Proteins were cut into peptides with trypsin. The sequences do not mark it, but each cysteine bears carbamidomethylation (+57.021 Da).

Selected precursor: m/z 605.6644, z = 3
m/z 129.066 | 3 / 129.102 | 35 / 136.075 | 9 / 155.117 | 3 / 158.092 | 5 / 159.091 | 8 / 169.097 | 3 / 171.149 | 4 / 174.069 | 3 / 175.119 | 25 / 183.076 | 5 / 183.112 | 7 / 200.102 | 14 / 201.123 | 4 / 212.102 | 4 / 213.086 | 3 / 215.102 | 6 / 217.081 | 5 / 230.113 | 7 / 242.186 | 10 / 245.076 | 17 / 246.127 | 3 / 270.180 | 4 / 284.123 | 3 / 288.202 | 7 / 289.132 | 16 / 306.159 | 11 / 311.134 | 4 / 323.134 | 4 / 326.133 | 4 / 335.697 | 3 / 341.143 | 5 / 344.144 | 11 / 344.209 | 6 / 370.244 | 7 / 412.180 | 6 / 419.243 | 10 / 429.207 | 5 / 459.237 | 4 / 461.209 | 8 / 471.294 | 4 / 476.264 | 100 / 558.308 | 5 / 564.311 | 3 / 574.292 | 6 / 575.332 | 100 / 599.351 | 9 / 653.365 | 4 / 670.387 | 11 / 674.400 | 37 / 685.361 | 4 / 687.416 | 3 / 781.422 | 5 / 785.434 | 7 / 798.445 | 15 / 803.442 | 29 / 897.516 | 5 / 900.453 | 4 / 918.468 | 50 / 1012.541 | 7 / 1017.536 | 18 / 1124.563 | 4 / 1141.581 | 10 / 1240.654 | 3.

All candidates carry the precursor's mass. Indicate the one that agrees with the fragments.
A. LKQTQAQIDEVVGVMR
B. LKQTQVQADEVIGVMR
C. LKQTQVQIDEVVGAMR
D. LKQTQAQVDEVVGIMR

Final answer: D, LKQTQAQVDEVVGIMR. Tally of matched b and y ions: 10 for A, 14 for B, 6 for C and 20 for D.

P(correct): 95%
Peak assignments: y1 at 175.119 | y2 at 306.159 | y3 at 419.243 | y4 at 476.264 | y5 at 575.332 | y6 at 674.400 | y7 at 803.442 | y8 at 918.468 | y9 at 1017.536 | b2 at 242.186 | b3 at 370.244 | b4 at 471.294 | b5 at 599.351 | b6 at 670.387 | b6(2+) at 335.697 | b7 at 798.445 | b8 at 897.516 | b9 at 1012.541 | b10 at 1141.581 | b11 at 1240.654 | y1-NH3 at 158.092 | y2-NH3 at 289.132 | y4-NH3 at 459.237 | y5-NH3 at 558.308 | y7-H2O at 785.434 | y8-H2O at 900.453 | b6-NH3 at 653.365 | b7-NH3 at 781.422 | b10-NH3 at 1124.563 | int QA at 200.102 | int QT-H2O at 212.102 | int VD at 215.102 | int DE-CO at 217.081 | int QT at 230.113 | int DE at 245.076 | int VGI at 270.180 | int VDE-H2O at 326.133 | int VDE at 344.144 | int QTQA at 429.207